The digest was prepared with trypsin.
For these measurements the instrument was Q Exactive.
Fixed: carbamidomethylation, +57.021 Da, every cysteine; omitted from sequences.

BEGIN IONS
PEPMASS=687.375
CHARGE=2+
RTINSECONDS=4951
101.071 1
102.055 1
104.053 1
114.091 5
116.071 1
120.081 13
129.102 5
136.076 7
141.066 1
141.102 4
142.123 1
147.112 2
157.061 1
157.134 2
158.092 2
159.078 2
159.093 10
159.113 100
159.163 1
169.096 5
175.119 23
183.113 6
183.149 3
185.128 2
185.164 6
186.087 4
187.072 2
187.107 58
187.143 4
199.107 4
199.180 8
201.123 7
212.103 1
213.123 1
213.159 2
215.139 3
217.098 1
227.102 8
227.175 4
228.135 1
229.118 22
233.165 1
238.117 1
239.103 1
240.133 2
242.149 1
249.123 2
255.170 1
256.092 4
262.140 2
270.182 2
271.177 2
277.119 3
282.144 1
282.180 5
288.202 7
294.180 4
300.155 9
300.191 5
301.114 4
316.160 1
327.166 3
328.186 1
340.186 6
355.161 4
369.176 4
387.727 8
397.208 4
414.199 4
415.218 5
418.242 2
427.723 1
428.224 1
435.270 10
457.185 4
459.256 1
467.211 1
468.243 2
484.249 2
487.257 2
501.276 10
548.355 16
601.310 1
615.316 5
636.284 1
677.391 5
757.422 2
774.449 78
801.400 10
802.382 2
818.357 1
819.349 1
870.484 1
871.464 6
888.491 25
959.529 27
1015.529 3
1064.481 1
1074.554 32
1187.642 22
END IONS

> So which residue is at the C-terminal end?
R = arginine.

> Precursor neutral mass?
The neutral mass is 1372.735 Da, from (m/z − 1.00728) × 2.

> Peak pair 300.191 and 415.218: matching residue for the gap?
The step is 115.027; aspartate (D) has residue mass 115.027 and matches it.

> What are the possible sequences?
SVLDANPELFIR
Chance of being right: 99%

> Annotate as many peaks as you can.
imm(E) = 102.06, imm(F) = 120.08, y1-NH3+ = 158.09, int DA-CO = 159.08, a2+ = 159.11, b2-H2O+ = 169.10, y1+ = 175.12, int VL-CO = 185.16, int AN = 186.09, int DA = 187.07, b2+ = 187.11, int PE-CO = 199.11, int LD-CO = 201.12, int NP = 212.10, int VL = 213.16, int PE = 227.10, int LD = 229.12, y2-NH3+ = 271.18, b3-H2O+ = 282.18, y2+ = 288.20, int LDA = 300.16, b3+ = 300.19, int DAN = 301.11, int VLD = 328.19, int PEL = 340.19, y6++ = 387.73, b4-H2O+ = 397.21, int LDAN = 414.20, b4+ = 415.22, y3-NH3+ = 418.24, y3+ = 435.27, b5-H2O+ = 468.24, int PELF = 487.26, y4+ = 548.36, y5+ = 677.39, y6-NH3+ = 757.42, y6+ = 774.45, y7-H2O+ = 870.48, y7-NH3+ = 871.46, y7+ = 888.49, y8+ = 959.53, y9+ = 1074.55, y10+ = 1187.64